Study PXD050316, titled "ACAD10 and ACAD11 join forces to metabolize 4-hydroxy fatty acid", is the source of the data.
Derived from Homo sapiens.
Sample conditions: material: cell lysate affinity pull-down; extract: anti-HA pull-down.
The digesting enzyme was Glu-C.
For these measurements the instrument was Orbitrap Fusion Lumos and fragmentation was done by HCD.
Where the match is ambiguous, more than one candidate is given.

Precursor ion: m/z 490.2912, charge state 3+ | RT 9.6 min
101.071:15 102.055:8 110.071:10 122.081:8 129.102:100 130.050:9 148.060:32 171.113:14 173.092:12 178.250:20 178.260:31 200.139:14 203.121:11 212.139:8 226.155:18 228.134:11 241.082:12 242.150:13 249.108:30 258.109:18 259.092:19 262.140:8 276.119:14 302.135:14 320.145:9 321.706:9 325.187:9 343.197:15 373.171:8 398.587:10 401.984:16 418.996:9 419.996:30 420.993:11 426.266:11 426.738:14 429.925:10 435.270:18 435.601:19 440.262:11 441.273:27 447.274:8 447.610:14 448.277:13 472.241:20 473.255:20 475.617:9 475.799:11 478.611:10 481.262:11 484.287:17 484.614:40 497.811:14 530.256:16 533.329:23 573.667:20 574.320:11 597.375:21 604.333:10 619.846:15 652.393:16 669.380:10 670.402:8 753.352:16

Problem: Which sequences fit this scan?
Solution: KVRGQTPKVAKQE (0.99)

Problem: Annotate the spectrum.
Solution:
* 101.071 = imm Q
* 102.055 = imm E
* 130.050 = y1-H2O
* 148.060 = y1
* 258.109 = y2-H2O
* 259.092 = y2-NH3
* 276.119 = y2
* 343.197 = y6-NH3^2+
* 448.277 = b8^2+
* 484.287 = precursor-H2O^3+
* 484.614 = precursor-NH3^3+
* 497.811 = b9^2+
* 533.329 = b10^2+
* 574.320 = y5
* 597.375 = b11^2+
* 652.393 = b6-H2O
* 670.402 = b6

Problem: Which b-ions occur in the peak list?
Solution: b6, b8, b9, b10 and b11.

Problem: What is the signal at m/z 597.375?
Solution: m/z 597.375 represents b11^2+, namely the first 11 residues (KVRGQTPKVAK), charge 2+.